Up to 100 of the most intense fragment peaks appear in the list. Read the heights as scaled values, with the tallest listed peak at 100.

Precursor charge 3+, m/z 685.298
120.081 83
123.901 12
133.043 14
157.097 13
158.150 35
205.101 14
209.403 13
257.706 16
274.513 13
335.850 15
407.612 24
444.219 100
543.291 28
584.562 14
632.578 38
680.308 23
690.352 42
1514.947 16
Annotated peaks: 444.219 y4+, 120.081 imm F, 690.352 y6+, 543.291 y5+, 133.043 imm C(cam), 205.101 a2+
Candidates:
1. TMTC(+57.02)EYALC(+57.02)SFFVPGDR - 60%
Measured neutral mass: 2052.872 Da

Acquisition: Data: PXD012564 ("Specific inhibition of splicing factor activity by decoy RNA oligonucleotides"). Species: Homo sapiens. The protease used was trypsin. Spectra from Q Exactive. Fragment m/z values are singly charged equivalents where a charge could be assigned, and as recorded otherwise.